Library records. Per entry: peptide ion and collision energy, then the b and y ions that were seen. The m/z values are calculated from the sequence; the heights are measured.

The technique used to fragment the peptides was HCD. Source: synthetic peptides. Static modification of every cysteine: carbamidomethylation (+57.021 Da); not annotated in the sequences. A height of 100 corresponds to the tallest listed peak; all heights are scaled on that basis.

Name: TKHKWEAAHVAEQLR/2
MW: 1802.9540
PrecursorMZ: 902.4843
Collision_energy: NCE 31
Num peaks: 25
175.119 13 y1
230.150 17 b2
288.203 3 y2
367.209 26 b3
416.262 12 y3
495.304 25 b4
545.304 8 y4
616.341 19 y5
655.336 4 y11(2+)
681.383 13 b5
715.410 16 y6
719.383 25 y12(2+)
787.913 77 y13(2+)
810.426 13 b6
851.960 5 y14(2+)
852.469 36 y7
881.463 10 b7
923.506 24 y8
952.500 6 b8
994.543 40 y9
1089.559 6 b9
1123.585 48 y10
1188.627 6 b10
1309.665 100 y11
1437.760 34 y12

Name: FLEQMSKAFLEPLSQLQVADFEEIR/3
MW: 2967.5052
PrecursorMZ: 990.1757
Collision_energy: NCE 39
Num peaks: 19
175.119 89 y1
261.160 59 b2
288.203 58 y2
390.202 33 b3
417.246 23 y3
440.214 10 y7(2+)
518.261 15 b4
546.288 12 y4
649.301 9 b5
693.357 100 y5
808.384 29 y6
879.421 65 y7
935.466 16 b8
978.489 52 y8
1082.534 12 b9
1106.548 43 y9
1219.632 28 y10
1324.661 8 b11
1434.722 22 y12

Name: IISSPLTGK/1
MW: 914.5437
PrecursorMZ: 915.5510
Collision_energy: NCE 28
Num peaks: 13
204.134 3 y2
227.175 7 b2
305.182 21 y3
314.207 2 b3
401.239 4 b4
498.292 7 b5
515.319 100 y5
602.351 25 y6
611.376 6 b6
689.383 43 y7
712.424 5 b7
769.445 4 b8
802.467 4 y8

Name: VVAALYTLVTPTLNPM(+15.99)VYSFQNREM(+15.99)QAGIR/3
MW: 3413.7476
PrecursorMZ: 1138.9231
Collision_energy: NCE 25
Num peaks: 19
175.119 20 y1
199.144 10 b2
270.181 28 b3
341.218 41 b4
454.302 41 b5
617.366 22 b6
718.413 20 b7
808.386 7 y13(2+)
831.497 29 b8
930.566 14 b9
979.964 8 y16(2+)
1031.614 8 b10
1036.986 9 y17(2+)
1192.578 100 y20(2+)
1243.102 92 y21(2+)
1292.636 84 y22(2+)
1349.178 19 y23(2+)
1399.702 31 y24(2+)
1481.234 15 y25(2+)

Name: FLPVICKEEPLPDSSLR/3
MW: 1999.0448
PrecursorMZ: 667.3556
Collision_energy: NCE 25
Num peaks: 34
175.119 1 y1
261.160 23 b2
288.203 1 y2
337.677 36 y6(2+)
358.213 2 b3
375.235 1 y3
394.219 1 y7(2+)
442.745 8 y8(2+)
457.281 2 b4
462.267 7 y4
507.267 1 y9(2+)
558.792 1 b9(2+)
570.365 1 b5
571.788 1 y10(2+)
577.294 4 y5
607.318 2 b10(2+)
635.836 2 y11(2+)
663.860 1 b11(2+)
674.347 65 y6
715.851 10 y12(2+)
730.396 1 b6
772.393 28 y13(2+)
787.431 2 y7
821.927 8 y14(2+)
870.453 100 y15(2+)
884.484 14 y8
926.995 1 y16(2+)
987.533 1 b8
1013.526 2 y9
1116.576 4 b9
1142.569 2 y10
1270.664 1 y11
1326.713 2 b11
1430.694 1 y12

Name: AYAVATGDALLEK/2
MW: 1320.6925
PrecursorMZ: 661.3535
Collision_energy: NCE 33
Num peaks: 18
147.113 5 y1
235.108 100 b2
276.155 7 y2
306.145 98 b3
389.239 17 y3
405.213 9 b4
423.732 1 y8(2+)
476.250 1 b5
502.324 8 y4
573.361 12 y5
577.298 1 b6
688.388 3 y6
745.409 17 y7
846.457 26 y8
917.494 49 y9
1016.562 16 y10
1087.599 15 y11
1250.663 1 y12

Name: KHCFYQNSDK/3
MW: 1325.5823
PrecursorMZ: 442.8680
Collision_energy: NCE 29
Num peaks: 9
147.113 84 y1
262.140 24 y2
266.161 17 b2
349.172 30 y3
426.192 19 b3
463.215 100 y4
573.260 30 b4
591.273 69 y5
754.337 31 y6

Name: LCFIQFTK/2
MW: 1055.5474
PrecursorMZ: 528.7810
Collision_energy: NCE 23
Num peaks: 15
147.113 4 y1
248.160 4 y2
274.122 57 b2
392.224 1 y6(2+)
395.229 8 y3
421.190 12 b3
472.239 25 y7(2+)
523.287 13 y4
534.274 4 b4
636.372 19 y5
662.333 3 b5
783.440 100 y6
809.401 2 b6
910.449 1 b7
943.471 17 y7

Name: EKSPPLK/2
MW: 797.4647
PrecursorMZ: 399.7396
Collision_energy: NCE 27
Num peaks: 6
147.113 13 y1
258.145 10 b2
335.218 3 y6(2+)
541.334 12 y5
652.366 100 b6
669.429 5 y6